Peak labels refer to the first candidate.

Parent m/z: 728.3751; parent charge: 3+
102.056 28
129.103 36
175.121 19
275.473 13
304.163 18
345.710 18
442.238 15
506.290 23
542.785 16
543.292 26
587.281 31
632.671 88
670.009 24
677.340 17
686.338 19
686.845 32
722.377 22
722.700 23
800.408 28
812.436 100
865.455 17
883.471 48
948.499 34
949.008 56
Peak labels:
175.121: y1 +R
304.163: y2 +E
587.281: y5 +PGE
812.436: y7 +PK
883.471: y8 +A
442.238: y8++
506.290: y9++ +K
800.408: y15++
948.499: y18++ +PAK
632.671: y18+++
686.338: b14++
865.455: y8-H2O
677.340: b14-H2O++
722.377: parent-H2O+++
722.700: parent-NH3+++
102.056: immonium E
686.845: b14++ isotope
949.008: y18++ isotope
Candidate: GTEPAKTDATAEKAPKPGEER (90%)
Precursor mass error: +7.7 ppm | Bonds covered: 8 of 20 | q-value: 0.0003 | Observed mass: 2182.103 Da | Order not shown by the fragments: G1-E3, P4-K6, T7-E12, P15-K16, P17-E19

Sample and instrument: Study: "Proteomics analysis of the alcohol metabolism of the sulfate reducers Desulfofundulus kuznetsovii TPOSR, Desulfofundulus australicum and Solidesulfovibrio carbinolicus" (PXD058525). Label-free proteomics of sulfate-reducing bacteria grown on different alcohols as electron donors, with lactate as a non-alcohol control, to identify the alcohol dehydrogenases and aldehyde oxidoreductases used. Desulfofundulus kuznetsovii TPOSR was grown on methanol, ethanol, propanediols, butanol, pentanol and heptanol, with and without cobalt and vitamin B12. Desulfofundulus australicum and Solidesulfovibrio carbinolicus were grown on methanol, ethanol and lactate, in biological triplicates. Experimental condition: material: cells; genotype: wild type; treatment: electron donor: methanol; dose: 20 mM; medium: sulfate basal medium with cobalt and vitamin B12; time: mid-exponential phase. The digestion used trypsin. For these measurements the instrument was Orbitrap Exploris 480 and fragmentation was done by HCD.